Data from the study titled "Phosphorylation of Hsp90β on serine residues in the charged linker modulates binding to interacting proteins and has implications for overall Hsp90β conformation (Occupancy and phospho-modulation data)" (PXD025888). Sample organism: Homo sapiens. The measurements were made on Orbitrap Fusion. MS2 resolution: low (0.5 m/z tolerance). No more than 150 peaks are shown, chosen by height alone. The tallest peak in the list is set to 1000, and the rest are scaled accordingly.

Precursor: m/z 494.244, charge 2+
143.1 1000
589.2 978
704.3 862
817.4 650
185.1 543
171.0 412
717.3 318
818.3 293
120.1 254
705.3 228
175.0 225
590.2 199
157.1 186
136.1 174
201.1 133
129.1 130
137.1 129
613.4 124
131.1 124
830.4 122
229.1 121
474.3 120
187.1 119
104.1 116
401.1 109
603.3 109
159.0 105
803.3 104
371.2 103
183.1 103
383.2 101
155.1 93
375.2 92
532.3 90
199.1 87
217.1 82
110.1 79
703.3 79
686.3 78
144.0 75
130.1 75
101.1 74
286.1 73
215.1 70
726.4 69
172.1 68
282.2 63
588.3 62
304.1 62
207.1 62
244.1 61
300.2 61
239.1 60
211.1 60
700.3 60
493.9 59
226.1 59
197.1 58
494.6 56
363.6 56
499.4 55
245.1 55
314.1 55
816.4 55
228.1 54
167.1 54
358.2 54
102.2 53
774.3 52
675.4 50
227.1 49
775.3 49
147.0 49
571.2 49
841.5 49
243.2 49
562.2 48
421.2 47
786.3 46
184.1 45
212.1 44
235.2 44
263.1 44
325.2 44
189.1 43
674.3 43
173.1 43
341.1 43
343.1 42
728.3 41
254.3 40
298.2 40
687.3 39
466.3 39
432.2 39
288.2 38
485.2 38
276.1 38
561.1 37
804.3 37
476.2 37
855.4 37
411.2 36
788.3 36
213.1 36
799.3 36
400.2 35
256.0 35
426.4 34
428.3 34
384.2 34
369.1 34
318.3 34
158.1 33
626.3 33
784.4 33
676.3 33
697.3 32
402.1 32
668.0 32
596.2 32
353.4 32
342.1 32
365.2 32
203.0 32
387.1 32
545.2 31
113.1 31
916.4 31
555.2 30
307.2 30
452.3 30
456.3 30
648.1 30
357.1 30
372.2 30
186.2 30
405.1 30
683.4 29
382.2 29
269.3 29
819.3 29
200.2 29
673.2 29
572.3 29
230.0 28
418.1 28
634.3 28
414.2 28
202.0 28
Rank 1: AVIDGMTDR(+10.01)
Posterior probability: 99%
Modifications: a heavy SILAC label on R9
Elemental formula: C33[13C]6H68N8[15N]4O15S
Share of listed intensity explained: 43%
Cleavages seen: 6 of 8
Protein: Tetratricopeptide repeat protein 27 (TTC27, Q6P3X3)
Protein's organism: Homo sapiens
Precursor neutral mass: 986.473 Da
Matched peaks: 185.1 = y1, 401.1 = y3, 532.3 = y4, 589.2 = y5, 704.3 = y6, 817.4 = y7, 171.0 = b2, 456.3 = b5, 803.3 = b8, 383.2 = y3-H2O, 571.2 = y5-H2O, 799.3 = y7-H2O, 143.1 = a2, 371.2 = a4, 104.1 = immonium M, 402.1 = y3 isotope, 590.2 = y5 isotope, 705.3 = y6 isotope, 804.3 = b8 isotope, 818.3 = y7 isotope